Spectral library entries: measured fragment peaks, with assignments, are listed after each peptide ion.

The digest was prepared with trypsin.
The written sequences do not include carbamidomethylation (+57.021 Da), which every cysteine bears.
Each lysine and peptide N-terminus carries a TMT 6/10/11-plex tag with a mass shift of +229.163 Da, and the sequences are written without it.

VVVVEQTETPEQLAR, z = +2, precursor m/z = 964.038
175.119 -> I=29 y1
181.058 -> I=37
188.161 -> I=40
202.081 -> I=33
229.125 -> I=30
260.124 -> I=29
378.277 -> I=50
403.300 -> I=33
427.257 -> I=32
430.282 -> I=41
501.316 -> I=31
512.344 -> I=35
522.343 -> I=37
529.347 -> I=42
560.303 -> I=45
581.227 -> I=32
587.340 -> I=33
603.293 -> I=35
609.914 -> I=36
618.315 -> I=29
621.261 -> I=37
626.444 -> I=35 b4
635.310 -> I=30
638.813 -> I=40
653.385 -> I=35
682.299 -> I=29
695.325 -> I=53
702.301 -> I=32
711.280 -> I=31
713.390 -> I=89 y6
727.490 -> I=29 a5
729.410 -> I=35
734.378 -> I=30
748.384 -> I=76
750.384 -> I=34 y13++
755.483 -> I=30 b5
762.911 -> I=38
765.589 -> I=29
814.444 -> I=31 y7
841.449 -> I=35
849.439 -> I=45
875.405 -> I=29
884.539 -> I=38
900.483 -> I=48
931.020 -> I=31
931.525 -> I=51
931.968 -> I=39
937.404 -> I=34
942.288 -> I=41
943.533 -> I=35
947.045 -> I=32
955.028 -> I=31 p-H2O++
955.052 -> I=35
955.530 -> I=47 p-NH3++
955.547 -> I=67
956.979 -> I=33
958.810 -> I=37
965.970 -> I=55
965.994 -> I=52
966.470 -> I=100
968.179 -> I=38
1044.530 -> I=33 y9
1270.618 -> I=40
1301.620 -> I=30 y11
Posterior probability: 99%

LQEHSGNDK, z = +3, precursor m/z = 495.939
102.056 -> I=3
110.070 -> I=100 imm H
145.059 -> I=3 internal-SG
156.076 -> I=5
156.121 -> I=3
157.129 -> I=3
159.133 -> I=3
166.060 -> I=3
167.081 -> I=3
173.148 -> I=4
175.118 -> I=4
175.156 -> I=7
176.082 -> I=4
176.158 -> I=8
179.091 -> I=6
180.076 -> I=2
188.159 -> I=11
213.086 -> I=2
221.103 -> I=8
230.170 -> I=38 cleaved tag
267.107 -> I=3 internal-EH
315.258 -> I=6 a1
330.269 -> I=3
343.252 -> I=10 b1
346.205 -> I=5
347.200 -> I=2
355.211 -> I=12
360.278 -> I=3
369.210 -> I=7 b4++
376.274 -> I=14 y1
378.277 -> I=2
389.722 -> I=4
398.730 -> I=3
399.230 -> I=4
403.722 -> I=3 b5-H2O++
412.727 -> I=6 b5++
432.733 -> I=2
443.315 -> I=4 a2
443.734 -> I=4 y6++
471.311 -> I=26 b2
489.937 -> I=7 p-H2O+++
491.302 -> I=12 y2
555.769 -> I=4 b8++
556.263 -> I=5
571.288 -> I=3
571.351 -> I=2
572.360 -> I=26 a3
588.315 -> I=5 y3-NH3
599.352 -> I=2
600.354 -> I=57 b3
605.344 -> I=16 y3
644.344 -> I=2
645.348 -> I=4 y4-NH3
656.333 -> I=4
662.364 -> I=33 y4
664.338 -> I=2
664.841 -> I=5
665.344 -> I=7
709.417 -> I=4 a4
731.381 -> I=2 y5-H2O
732.375 -> I=6 y5-NH3
737.414 -> I=3 b4
749.399 -> I=33 y5
886.464 -> I=2 y6
Posterior probability: 99%